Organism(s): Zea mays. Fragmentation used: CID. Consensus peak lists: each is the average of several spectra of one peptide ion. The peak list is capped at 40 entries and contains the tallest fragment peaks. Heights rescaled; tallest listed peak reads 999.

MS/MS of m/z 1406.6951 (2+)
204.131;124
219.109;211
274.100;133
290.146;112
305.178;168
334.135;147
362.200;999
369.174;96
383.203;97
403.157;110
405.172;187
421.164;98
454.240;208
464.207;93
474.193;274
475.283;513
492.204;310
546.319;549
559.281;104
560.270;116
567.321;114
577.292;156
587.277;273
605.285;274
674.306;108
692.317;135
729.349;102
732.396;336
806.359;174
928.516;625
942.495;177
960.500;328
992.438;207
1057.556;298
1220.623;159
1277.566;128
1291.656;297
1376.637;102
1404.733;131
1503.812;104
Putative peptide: AFADSISNWADVVIAYEP(ox)VW(ox)AIGTGK, 95%
PTMs: oxidation on P18 and oxidation on W20
Molecular formula: C130H190N30O40
Calculated monoisotopic mass: 2811.3756 Da
Explained intensity: 67%
Stretches of unproven order: A1-F2, A10-V12, I14-E17, P18-W20, G25-K26
Peak assignments:
y4	362.200
y6	546.319
y5	475.283
y9	960.500
b5	492.204
b5-H2O	474.193
b6	605.285
b6-H2O	587.277
b2	219.109
b9	992.438
b4	405.172
y9-H2O	942.495
b8	806.359
y3	305.178
a6	577.292
internal FAD	334.135
b7	692.317
internal ADS	274.100
b12	1277.566
y2	204.131
b3	290.146
b7-H2O	674.306
b13	1376.637
internal FADS	421.164
a5	464.207